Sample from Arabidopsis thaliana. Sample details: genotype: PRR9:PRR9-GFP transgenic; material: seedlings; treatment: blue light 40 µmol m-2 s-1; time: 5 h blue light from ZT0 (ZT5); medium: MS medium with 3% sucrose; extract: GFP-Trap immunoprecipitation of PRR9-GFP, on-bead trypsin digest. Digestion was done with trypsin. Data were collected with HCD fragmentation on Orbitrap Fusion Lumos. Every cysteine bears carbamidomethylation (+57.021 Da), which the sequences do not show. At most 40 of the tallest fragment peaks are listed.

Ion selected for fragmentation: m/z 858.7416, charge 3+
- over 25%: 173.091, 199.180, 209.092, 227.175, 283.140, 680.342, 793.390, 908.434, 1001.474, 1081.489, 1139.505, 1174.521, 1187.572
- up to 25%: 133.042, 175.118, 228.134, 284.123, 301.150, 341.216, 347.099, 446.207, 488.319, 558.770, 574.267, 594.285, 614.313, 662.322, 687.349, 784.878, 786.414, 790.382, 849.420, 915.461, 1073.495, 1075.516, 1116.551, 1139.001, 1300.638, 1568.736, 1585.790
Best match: LIADCWTEPEQRPSCNEILSR
Confidence: almost certain
PTMs: only the fixed ones
Molecular formula: C108H172N32O37S2
Calculated monoisotopic mass: 2573.2003 Da
Matched intensity: 59%
Cleavages seen: 10 of 20
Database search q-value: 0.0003
Fragment ions: 793.390 (y13 2+), 199.180 (a2), 1174.521 (y19 2+), 908.434 (y15 2+), 1139.505 (y18 2+ M+1), 1001.474 (y16 2+), 1081.489 (y17 2+), 227.175 (b2), 680.342 (y11 2+), 1075.516 (y9), 1139.001 (y18 2+), 175.118 (y1), 784.878 (y13-NH3 2+), 347.099 (internal ADC), 133.042 (immonium C(cam)), 1568.736 (y13-NH3), 488.319 (y4)